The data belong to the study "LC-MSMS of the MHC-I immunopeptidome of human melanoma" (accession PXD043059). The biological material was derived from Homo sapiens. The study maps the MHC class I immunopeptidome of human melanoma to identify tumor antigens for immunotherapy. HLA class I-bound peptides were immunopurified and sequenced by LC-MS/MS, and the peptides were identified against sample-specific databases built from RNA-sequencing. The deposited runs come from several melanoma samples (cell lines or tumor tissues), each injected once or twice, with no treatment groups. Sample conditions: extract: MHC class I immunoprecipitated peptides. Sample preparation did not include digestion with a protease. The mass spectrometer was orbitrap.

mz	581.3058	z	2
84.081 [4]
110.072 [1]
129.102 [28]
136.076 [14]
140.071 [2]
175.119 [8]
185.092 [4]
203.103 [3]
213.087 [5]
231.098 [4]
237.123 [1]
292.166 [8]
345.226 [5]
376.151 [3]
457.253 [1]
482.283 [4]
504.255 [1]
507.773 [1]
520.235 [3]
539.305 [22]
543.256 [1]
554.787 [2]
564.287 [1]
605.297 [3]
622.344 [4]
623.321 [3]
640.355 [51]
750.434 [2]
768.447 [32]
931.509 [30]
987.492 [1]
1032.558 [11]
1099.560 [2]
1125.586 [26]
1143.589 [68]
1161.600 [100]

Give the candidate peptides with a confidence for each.
ETYKTGHGLR, 99%

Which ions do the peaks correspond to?
imm. K-NH3 84.081 | imm. H 110.072 | imm. Y 136.076 | y1 175.119 | a2 203.103 | b2-H2O 213.087 | b2 231.098 | YK internal 292.166 | y3 345.226 | b3-H2O 376.151 | y8-H2O²⁺ 457.253 | y4 482.283 | y9-H2O²⁺ 507.773 | y5 539.305 | b5-H2O 605.297 | y6-H2O 622.344 | y6-NH3 623.321 | y6 640.355 | y7-H2O 750.434 | y7 768.447 | y8 931.509 | b9 987.492 | y9 1032.558 | precursor 1161.600